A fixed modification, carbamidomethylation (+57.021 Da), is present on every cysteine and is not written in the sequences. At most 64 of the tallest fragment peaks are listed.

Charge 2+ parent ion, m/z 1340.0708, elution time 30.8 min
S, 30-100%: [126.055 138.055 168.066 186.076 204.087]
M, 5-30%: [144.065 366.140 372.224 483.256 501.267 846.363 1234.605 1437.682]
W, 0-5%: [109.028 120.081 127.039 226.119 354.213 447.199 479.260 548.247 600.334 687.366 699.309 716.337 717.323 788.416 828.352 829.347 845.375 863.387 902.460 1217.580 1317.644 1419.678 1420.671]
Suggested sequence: FANNTSVEPQK carrying about 1445 Da of N-glycan of unsettled composition [90%]
What each peak is: 120.081 [F immonium], 138.055 [oxonium HexNAc fragment], 144.065 [oxonium HexNAc fragment], 168.066 [oxonium HexNAc-2H2O], 186.076 [oxonium HexNAc-H2O], 204.087 [oxonium HexNAc], 226.119 [int(PQ)], 354.213 [y3-H2O], 366.140 [oxonium HexHexNAc], 372.224 [y3], 447.199 [b4], 483.256 [y4-H2O], 501.267 [y4], 548.247 [b5], 600.334 [y5], 687.366 [y6], 716.337 [b7-H2O], 717.323 [b7-NH3], 788.416 [y7], 845.375 [b8-H2O], 846.363 [b8-NH3], 863.387 [b8], 902.460 [y8], 1234.605 [Y0], 1437.682 [Y1]

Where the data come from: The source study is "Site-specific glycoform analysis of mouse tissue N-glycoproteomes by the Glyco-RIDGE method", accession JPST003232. Derived from Mus musculus. The study maps site-specific N-glycoforms across six mouse tissues (kidney, liver, pancreas, spleen, stomach, testis) to compare glycan heterogeneity between tissues. It uses an MS1-based glycopeptide detection method (Glyco-RIDGE). Glycopeptides were desialylated and some were fractionated on reversed-phase (ODS) before LC-MS. Conditions of this sample: material: pancreas. Proteolysis: trypsin. Data were collected on LTQ Orbitrap Velos.